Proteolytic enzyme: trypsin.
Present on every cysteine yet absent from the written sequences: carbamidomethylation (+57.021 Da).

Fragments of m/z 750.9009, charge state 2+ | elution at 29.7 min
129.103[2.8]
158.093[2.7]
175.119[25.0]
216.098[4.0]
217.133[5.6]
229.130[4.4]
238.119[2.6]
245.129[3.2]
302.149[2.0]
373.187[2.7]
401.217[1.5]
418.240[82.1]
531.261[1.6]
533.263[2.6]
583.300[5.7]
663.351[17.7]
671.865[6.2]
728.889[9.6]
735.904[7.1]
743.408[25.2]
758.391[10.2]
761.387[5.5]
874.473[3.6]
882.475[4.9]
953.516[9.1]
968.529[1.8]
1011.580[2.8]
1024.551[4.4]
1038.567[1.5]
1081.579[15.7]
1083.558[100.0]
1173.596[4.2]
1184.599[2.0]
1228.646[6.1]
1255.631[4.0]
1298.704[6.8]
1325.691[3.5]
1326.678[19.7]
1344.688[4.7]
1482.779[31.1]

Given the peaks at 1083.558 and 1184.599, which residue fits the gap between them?
The residue mass of threonine (T) is 101.048, which matches the gap of 101.041.

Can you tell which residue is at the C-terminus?
Arginine (R)

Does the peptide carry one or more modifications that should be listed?
The answer is no.

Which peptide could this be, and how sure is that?
ASPFGAARPIDTAAR
P(correct): 99%

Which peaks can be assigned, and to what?
175.119: y1; 418.240: y4; 533.263: y5; 743.408: y7; 671.865: y13^2; 531.261: b6; 758.391: b8; 968.529: b10; 1083.558: b11; 1184.599: b12; 1255.631: b13; 1326.678: b14; 158.093: y1-NH3; 229.130: y2-NH3; 401.217: y4-NH3; 882.475: y8-NH3; 953.516: y9-NH3; 1024.551: y10-NH3; 1081.579: y11-NH3; 1228.646: y12-NH3; 1325.691: y13-NH3; 663.351: y13-NH3^2; 238.119: b3-H2O; 217.133: internal PF-CO; 245.129: internal PF; 302.149: internal PFG; 373.187: internal PFGA